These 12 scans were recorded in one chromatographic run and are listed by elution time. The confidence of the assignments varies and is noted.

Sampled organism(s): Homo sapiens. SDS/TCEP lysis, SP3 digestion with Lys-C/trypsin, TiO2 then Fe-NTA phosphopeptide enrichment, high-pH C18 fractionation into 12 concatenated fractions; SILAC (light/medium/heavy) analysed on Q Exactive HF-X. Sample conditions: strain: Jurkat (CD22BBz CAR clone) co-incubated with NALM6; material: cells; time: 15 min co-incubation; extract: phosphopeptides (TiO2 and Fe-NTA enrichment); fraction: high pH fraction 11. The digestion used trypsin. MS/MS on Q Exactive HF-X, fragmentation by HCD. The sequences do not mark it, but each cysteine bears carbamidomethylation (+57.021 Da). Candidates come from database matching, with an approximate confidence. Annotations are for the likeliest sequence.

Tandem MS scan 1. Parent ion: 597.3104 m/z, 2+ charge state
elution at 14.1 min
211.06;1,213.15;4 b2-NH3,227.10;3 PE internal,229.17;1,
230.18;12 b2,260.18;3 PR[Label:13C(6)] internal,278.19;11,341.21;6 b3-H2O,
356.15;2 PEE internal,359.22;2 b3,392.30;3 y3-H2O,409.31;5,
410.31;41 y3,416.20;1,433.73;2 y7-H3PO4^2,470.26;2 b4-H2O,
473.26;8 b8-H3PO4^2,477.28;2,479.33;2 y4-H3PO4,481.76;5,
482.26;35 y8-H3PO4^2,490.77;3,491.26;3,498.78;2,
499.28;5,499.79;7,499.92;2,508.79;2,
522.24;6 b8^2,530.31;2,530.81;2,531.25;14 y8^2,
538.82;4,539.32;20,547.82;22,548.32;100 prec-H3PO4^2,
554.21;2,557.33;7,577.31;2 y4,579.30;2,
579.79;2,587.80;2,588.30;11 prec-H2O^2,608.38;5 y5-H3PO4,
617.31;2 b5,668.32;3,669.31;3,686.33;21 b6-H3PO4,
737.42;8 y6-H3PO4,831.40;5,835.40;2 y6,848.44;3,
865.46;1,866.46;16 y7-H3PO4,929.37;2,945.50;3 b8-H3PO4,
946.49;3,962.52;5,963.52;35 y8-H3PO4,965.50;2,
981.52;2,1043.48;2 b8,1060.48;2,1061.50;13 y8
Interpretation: K[Label:2H(4)]PEEES[Phospho]PR[Label:13C(6)]K[Label:2H(4)], probability 99%
Mass error: +2.2 ppm
Taxon: Homo sapiens
Order taken from the database: P7-R8

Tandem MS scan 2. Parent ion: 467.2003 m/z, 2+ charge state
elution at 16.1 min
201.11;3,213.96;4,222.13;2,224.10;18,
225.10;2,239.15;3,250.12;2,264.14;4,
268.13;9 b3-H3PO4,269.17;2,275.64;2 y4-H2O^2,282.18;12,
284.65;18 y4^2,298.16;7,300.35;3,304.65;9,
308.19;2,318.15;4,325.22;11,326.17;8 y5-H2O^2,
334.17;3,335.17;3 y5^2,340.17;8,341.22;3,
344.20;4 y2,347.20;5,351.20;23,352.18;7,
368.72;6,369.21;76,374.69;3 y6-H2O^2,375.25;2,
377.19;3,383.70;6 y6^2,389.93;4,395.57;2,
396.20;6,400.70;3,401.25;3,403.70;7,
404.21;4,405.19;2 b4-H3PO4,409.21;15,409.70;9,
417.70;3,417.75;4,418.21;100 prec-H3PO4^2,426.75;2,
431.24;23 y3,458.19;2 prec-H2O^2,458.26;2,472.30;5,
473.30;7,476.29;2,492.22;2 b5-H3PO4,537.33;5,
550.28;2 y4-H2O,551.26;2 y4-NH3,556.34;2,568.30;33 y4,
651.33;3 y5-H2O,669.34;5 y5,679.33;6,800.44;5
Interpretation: S[Phospho]PTHSYR[Label:13C(6)], probability 99%
Mass error: +1.3 ppm
Taxon: Homo sapiens
Order taken from the database: Y6-R7

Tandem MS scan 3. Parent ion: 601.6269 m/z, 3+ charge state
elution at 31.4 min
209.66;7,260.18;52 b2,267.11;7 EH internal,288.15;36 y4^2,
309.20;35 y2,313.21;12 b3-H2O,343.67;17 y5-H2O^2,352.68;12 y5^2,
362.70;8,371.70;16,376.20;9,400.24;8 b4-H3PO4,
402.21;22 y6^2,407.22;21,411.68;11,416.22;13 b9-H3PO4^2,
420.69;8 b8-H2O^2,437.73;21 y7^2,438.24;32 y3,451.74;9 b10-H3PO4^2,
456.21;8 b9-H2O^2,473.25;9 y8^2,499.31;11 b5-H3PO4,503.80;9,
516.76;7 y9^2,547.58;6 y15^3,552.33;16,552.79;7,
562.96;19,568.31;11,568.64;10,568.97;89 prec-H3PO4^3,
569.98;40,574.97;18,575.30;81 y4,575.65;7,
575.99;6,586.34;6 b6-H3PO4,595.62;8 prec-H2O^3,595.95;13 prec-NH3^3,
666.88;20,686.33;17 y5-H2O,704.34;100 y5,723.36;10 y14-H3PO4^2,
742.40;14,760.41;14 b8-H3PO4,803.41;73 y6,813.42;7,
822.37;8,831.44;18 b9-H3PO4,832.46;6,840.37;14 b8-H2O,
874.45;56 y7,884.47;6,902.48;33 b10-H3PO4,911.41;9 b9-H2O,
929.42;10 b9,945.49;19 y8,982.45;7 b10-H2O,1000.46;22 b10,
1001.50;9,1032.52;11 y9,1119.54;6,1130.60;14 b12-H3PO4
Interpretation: R[Label:13C(6)]PAS[Phospho]VSSSAAVEHEQR[Label:13C(6)], probability 80%; or R[Label:13C(6)]PASVS[Phospho]SSAAVEHEQR[Label:13C(6)], probability 15%
Too few site-determining ions to place the modification firmly.
Taxon: Homo sapiens

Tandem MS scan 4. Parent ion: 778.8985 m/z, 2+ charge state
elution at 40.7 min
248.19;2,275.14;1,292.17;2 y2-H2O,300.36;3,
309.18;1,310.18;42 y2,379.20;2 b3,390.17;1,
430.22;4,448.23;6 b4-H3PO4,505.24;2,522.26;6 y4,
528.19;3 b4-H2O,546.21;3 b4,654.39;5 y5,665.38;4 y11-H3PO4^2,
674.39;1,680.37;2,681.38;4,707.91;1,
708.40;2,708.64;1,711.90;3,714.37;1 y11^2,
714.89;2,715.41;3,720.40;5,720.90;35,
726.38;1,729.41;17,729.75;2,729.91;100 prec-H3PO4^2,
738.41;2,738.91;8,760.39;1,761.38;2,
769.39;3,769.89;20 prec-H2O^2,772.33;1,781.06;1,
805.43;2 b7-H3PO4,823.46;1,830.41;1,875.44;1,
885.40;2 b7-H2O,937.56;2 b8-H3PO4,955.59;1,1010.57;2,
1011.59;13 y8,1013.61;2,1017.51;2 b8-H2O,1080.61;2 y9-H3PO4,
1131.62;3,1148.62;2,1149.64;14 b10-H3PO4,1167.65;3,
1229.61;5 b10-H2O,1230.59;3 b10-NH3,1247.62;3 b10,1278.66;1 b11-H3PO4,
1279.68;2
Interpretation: ESR[Label:13C(6)]S[Phospho]PFLK[Label:2H(4)]PDER[Label:13C(6)], probability 98%
Mass error: +5.7 ppm
Taxon: Homo sapiens
Order taken from the database: S2-R3, P5-L7, P9-D10, E11-R12

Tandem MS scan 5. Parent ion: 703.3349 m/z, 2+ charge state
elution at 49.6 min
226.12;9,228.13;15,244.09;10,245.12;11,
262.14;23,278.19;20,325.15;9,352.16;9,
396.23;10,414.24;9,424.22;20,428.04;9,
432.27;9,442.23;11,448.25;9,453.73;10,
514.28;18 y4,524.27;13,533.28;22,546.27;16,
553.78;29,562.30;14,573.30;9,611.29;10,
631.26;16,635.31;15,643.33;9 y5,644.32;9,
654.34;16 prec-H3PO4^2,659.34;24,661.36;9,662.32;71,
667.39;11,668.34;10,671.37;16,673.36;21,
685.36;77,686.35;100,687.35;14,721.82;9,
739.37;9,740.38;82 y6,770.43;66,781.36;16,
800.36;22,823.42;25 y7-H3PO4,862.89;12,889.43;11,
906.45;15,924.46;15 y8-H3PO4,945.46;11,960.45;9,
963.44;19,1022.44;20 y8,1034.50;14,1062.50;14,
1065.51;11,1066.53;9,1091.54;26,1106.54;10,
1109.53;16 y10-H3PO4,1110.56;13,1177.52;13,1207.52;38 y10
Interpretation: VVGQTT[Phospho]PESFEK[Label:2H(4)], probability 90%; or VVGQT[Phospho]TPESFEK[Label:2H(4)], probability 10%
Too few site-determining ions to place the modification firmly.
Mass error: +5.4 ppm
Taxon: Homo sapiens
Order taken from the database: G3-Q4, T5-T6, S9-K12

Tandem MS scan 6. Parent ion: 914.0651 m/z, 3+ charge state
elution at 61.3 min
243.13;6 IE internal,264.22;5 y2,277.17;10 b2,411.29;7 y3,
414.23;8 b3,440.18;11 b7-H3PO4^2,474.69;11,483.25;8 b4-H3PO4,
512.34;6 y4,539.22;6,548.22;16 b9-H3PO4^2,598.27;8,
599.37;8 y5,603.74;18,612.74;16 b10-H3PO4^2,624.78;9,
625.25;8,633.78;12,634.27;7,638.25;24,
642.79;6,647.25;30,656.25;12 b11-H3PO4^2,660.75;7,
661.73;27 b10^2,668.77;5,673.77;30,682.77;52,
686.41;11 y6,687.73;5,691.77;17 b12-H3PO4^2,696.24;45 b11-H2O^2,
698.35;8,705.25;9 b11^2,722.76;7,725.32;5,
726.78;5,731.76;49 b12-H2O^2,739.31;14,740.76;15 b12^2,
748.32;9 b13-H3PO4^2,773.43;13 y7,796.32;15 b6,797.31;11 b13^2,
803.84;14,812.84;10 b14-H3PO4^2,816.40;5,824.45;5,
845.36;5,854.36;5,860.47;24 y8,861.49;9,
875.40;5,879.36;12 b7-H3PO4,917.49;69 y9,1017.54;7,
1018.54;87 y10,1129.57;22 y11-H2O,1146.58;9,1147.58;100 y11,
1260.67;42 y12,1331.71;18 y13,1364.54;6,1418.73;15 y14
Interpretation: NR[Label:13C(6)]HS[Phospho]SQT[Phospho]SEESAIETGSSSSTFIK[Label:2H(4)], probability 60%; or NR[Label:13C(6)]HSS[Phospho]QT[Phospho]SEESAIETGSSSSTFIK[Label:2H(4)], probability 15%; or NR[Label:13C(6)]HS[Phospho]SQTS[Phospho]EESAIETGSSSSTFIK[Label:2H(4)], probability 10%; or NR[Label:13C(6)]HS[Phospho]S[Phospho]QTSEESAIETGSSSSTFIK[Label:2H(4)], probability 10%
Too few site-determining ions to place the modification firmly.
Taxon: Homo sapiens

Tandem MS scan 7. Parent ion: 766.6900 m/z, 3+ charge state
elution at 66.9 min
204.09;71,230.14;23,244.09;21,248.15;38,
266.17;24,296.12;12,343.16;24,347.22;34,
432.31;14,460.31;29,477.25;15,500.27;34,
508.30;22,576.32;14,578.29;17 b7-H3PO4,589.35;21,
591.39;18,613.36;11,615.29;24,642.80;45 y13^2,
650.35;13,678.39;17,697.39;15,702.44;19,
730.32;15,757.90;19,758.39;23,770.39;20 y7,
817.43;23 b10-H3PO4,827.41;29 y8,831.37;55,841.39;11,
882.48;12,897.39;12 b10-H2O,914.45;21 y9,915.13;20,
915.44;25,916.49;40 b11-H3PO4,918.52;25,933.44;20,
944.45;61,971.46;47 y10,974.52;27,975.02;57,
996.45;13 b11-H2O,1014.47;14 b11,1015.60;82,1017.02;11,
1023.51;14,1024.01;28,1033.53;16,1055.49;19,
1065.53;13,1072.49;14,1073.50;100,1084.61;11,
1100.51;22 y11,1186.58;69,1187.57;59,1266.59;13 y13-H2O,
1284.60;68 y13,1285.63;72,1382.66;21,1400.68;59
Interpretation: T[Phospho]PAAPASPAAVPSEGSGGSTTGWR[Label:13C(6)], probability 65%; or TPAAPAS[Phospho]PAAVPSEGSGGSTTGWR[Label:13C(6)], probability 25%
Too few site-determining ions to place the modification firmly.
Taxon: Homo sapiens

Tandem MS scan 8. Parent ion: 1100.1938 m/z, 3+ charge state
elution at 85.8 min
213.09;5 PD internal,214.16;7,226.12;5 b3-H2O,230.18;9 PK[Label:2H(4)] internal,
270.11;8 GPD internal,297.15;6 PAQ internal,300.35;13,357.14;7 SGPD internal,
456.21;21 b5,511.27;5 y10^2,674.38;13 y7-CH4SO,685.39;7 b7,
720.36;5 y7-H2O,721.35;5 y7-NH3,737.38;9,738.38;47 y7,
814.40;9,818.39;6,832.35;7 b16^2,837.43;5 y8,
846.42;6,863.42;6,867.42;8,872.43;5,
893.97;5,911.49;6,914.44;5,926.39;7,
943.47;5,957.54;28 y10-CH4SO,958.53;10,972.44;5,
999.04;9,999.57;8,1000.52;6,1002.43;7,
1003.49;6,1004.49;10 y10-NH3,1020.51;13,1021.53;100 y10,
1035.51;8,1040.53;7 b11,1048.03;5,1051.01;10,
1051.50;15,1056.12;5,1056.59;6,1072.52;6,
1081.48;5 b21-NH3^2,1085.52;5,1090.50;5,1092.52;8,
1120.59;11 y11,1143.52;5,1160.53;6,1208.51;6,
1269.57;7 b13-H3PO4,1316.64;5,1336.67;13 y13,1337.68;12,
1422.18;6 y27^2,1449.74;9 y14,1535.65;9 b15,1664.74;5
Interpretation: VSGPDPK[Label:2H(4)]PGSNCS[Phospho]PAQSVLSEVPSVPTNGM[Oxidation]AK[Label:2H(4)], probability 85%; or something unlisted, probability 15%
Mass error: +3.0 ppm
Taxon: Homo sapiens
Order taken from the database: V1-D5, P6-K7, P8-N11, C12-A15, S17-V18, S20-E21, P23-S24, P26-K32

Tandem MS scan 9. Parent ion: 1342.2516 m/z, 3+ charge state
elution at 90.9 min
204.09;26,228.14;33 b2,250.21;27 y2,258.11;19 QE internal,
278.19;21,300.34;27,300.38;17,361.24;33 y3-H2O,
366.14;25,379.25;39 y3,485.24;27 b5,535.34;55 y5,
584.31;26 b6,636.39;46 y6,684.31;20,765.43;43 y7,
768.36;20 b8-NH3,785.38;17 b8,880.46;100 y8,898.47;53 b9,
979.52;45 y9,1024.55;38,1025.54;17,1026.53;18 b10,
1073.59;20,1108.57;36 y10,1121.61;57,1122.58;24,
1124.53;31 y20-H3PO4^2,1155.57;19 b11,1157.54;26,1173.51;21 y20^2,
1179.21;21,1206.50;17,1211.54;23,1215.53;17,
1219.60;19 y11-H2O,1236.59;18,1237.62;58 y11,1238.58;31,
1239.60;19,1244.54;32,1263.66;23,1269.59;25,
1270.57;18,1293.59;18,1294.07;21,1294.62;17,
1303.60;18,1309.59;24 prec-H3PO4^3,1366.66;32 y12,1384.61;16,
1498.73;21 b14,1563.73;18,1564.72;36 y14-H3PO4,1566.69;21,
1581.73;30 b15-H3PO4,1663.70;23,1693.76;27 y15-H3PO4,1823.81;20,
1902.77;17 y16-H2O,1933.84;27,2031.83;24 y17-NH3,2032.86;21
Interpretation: VQGEAVSNIQENTQT[Phospho]PTVQEES[Phospho]EEEEVDETGVEVK[Label:2H(4)], probability 80%; or VQGEAVSNIQENT[Phospho]QTPTVQEES[Phospho]EEEEVDETGVEVK[Label:2H(4)], probability 15%
Too few site-determining ions to place the modification firmly.
Taxon: Homo sapiens

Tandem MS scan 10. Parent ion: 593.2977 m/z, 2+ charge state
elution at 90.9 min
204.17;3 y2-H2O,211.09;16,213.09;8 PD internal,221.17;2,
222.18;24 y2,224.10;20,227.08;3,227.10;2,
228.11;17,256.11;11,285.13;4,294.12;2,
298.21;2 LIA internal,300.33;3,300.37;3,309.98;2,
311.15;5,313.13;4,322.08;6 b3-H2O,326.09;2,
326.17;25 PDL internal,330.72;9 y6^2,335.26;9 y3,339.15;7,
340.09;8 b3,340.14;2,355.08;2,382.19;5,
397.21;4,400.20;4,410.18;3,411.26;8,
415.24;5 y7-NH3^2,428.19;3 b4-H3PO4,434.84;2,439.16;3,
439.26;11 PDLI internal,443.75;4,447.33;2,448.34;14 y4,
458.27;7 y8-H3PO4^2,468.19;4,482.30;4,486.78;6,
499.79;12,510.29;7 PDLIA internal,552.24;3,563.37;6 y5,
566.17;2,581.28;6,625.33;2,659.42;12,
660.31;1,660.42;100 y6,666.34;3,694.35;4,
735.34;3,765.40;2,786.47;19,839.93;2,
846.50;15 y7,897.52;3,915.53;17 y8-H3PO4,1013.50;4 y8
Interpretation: ATS[Phospho]WPDLIAK[Label:2H(4)], probability 99%
Mass error: +2.4 ppm
Taxon: Homo sapiens
Order taken from the database: A1-T2, A9-K10

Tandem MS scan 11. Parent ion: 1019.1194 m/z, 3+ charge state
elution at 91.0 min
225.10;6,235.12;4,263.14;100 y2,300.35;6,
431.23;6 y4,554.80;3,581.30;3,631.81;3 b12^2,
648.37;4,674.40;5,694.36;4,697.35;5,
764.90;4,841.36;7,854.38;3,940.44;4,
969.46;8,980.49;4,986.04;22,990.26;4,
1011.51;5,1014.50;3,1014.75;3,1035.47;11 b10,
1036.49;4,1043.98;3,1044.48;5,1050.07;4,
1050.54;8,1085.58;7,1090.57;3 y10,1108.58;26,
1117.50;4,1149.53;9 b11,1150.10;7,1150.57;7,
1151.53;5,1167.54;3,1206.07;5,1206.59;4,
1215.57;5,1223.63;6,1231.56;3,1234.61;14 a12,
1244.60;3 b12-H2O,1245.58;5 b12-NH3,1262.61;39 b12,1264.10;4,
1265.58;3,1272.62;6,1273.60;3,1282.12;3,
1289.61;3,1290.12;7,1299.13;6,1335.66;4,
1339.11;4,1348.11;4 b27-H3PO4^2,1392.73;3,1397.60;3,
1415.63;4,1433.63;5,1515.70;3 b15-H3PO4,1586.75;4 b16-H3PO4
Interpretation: VVGDR[Label:13C(6)]ENGSDNLPSS[Phospho]AGS[Phospho]GDK[Label:2H(4)]PLSDPAPF, probability 30%; or VVGDR[Label:13C(6)]ENGSDNLPS[Phospho]SAGS[Phospho]GDK[Label:2H(4)]PLSDPAPF, probability 25%; or VVGDR[Label:13C(6)]ENGSDNLPS[Phospho]S[Phospho]AGSGDK[Label:2H(4)]PLSDPAPF, probability 15%; or VVGDR[Label:13C(6)]ENGSDNLPSS[Phospho]AGSGDK[Label:2H(4)]PLS[Phospho]DPAPF, probability 5%; or something unlisted, probability 25%
Too few site-determining ions to place the modification firmly.

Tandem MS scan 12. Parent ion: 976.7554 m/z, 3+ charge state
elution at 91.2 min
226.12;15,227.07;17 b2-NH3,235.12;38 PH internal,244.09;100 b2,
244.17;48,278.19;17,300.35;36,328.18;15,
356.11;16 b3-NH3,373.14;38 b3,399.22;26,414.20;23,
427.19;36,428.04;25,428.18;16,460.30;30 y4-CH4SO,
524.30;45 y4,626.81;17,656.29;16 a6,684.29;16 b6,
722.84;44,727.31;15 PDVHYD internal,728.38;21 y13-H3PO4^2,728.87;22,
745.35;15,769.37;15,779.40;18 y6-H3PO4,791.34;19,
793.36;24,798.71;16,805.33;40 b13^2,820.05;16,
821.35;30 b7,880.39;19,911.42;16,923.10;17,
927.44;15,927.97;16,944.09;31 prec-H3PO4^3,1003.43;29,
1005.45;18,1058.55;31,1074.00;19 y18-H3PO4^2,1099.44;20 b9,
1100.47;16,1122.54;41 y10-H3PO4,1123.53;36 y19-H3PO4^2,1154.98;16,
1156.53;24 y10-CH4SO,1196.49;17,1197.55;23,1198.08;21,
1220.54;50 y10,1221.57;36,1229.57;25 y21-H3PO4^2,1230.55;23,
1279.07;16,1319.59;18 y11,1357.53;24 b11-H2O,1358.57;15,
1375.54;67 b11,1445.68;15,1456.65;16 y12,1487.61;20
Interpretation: DQEPDVHYDFEPHVSANAWS[Phospho]PVM[Oxidation]R[Label:13C(6)], probability 99%
Mass error: +4.3 ppm
Taxon: Homo sapiens
Order taken from the database: D1-Q2, P4-V6, Y8-D9, F10-E11, S15-S20, P21-R24